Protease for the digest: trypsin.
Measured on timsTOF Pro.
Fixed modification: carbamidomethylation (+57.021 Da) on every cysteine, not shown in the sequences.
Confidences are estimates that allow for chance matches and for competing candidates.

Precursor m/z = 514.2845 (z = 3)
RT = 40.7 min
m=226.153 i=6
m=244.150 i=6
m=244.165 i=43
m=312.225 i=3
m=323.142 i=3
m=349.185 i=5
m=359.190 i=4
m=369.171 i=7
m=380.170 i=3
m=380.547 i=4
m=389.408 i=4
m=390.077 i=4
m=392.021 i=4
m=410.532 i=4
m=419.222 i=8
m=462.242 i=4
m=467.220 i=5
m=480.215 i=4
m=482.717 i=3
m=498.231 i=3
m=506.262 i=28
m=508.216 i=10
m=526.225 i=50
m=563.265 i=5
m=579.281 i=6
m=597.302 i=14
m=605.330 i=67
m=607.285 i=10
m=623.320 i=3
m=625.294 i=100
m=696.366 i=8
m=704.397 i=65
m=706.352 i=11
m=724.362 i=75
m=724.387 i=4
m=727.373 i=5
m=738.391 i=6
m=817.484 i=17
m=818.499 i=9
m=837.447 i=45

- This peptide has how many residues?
  Length: 14 residues.

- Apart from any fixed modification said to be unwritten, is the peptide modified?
  No, none.

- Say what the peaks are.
  y2-H2O at 226.153, y2 at 244.165, y3 at 359.190, b8^2+ at 419.222, a5 at 498.231, y4 at 506.262, b5-H2O at 508.216, b5 at 526.225, a6 at 597.302, y5 at 605.330, b6-H2O at 607.285, b6 at 625.294, a7 at 696.366, y6 at 704.397, b7-H2O at 706.352, b7 at 724.362, y7 at 817.484, b8 at 837.447

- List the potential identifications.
  TGHTEVVLVVFDPK (0.99)

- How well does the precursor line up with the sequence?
  theoretical_mz=514.2838; error=+1.3 ppm.

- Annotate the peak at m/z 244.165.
  The peak at m/z 244.165 comes from y2, that is, the last 2 residues (PK), charge 1+.